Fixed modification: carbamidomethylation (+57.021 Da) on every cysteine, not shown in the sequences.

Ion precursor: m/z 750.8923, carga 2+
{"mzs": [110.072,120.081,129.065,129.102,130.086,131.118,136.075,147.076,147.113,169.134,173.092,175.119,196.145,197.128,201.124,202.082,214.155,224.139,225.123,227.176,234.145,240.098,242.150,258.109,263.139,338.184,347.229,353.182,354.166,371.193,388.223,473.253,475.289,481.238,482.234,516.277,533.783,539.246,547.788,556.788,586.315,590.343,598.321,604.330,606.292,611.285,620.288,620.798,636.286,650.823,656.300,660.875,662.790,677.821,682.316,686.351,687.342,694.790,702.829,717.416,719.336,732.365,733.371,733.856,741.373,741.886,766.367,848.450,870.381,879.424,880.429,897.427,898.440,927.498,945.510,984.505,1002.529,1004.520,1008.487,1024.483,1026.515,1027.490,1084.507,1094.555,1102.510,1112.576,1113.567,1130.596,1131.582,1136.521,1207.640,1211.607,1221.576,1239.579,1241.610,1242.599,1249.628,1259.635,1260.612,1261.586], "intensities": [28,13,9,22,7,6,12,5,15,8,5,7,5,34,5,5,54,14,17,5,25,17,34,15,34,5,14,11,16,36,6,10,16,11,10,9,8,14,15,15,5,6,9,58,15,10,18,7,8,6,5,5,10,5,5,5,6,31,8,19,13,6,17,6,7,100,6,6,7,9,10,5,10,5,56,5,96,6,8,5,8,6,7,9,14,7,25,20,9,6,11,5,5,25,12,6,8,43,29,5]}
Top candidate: QLEQGPMIEQLSK
How sure: 99%
Runners-up: none
Modifications: none
Monoisotopic mass: 1499.7654 Da
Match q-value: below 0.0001
Source protein: Large ribosomal subunit protein mL42 (Mrpl42, Q9CPV3)
Protein positions: 102-114
Taxon: Mus musculus
Interpreted peaks: 147.113: y1 | 234.145: y2 | 347.229: y3 | 475.289: y4 | 604.330: y5 | 717.416: y6 | 848.450: y7 | 945.510: y8 | 473.253: y8²⁺ | 1002.529: y9 | 1130.596: y10 | 1259.635: y11 | 242.150: b2 | 371.193: b3 | 129.102: y1-H2O | 130.086: y1-NH3 | 586.315: y5-H2O | 927.498: y8-H2O | 1112.576: y10-H2O | 1113.567: y10-NH3 | 556.788: y10-H2O²⁺ | 1241.610: y11-H2O | 1242.599: y11-NH3 | 224.139: b2-H2O | 225.123: b2-NH3 | 353.182: b3-H2O | 354.166: b3-NH3 | 481.238: b4-H2O | 539.246: b5-NH3 | 880.429: b8-NH3 | 1008.487: b9-H2O | 1249.628: b11-H2O | 214.155: a2 | 741.886: precursor-H2O²⁺ | 201.124: internal-LS | 240.098: internal-EQ-H2O | 258.109: internal-EQ

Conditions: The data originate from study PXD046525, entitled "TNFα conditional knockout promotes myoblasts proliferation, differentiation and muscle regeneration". The sample derives from Mus musculus. The sample: material: primary myoblasts; genotype: floxed control (Tnf flox); time: 2 days differentiation; extract: cytoplasmic protein fraction. Proteolysis: trypsin. Instrument used: Orbitrap Exploris 480. Fragmentation used: HCD.